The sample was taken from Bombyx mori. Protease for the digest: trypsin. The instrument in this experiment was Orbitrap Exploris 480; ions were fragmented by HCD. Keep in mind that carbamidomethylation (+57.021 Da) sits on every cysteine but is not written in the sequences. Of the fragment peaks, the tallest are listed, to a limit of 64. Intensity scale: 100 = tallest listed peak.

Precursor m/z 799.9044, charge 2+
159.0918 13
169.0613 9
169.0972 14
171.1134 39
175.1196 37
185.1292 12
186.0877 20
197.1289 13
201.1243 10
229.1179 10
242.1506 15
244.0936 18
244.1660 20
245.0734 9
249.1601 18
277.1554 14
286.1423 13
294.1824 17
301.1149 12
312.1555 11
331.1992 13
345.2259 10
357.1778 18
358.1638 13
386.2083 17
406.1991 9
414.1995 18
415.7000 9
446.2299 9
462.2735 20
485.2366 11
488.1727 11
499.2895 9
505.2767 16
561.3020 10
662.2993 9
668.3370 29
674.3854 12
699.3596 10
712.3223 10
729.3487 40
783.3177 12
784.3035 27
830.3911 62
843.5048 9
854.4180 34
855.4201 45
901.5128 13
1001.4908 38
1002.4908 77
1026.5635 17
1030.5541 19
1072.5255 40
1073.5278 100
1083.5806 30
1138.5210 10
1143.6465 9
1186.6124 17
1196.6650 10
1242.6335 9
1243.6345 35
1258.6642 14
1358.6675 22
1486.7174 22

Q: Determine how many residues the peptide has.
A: It has 14 residues.

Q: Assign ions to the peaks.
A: 1072.5255 y8, 171.1134 b2, 1001.4908 y7, 175.1196 y1, 854.4180 y6, 668.3370 y5, 414.1995 b5, 357.1778 b4, 244.0936 internal GAD, 505.2767 y4, 242.1506 b3, 286.1423 internal DGL, 159.0918 Imm-W, 301.1149 internal GADG, 1242.6335 y10

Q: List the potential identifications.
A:
#1 IGADGLAFWYTTQR (99%)

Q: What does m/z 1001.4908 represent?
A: m/z 1001.4908 corresponds to y7, i.e. the last 7 residues (FWYTTQR), charge 1+.

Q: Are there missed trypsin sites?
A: No, none.

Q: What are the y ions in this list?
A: y1, y4, y5, y6, y7, y8 and y10.

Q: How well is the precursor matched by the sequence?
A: The m/z should be 799.9017 in theory, so the error is +3.3 ppm.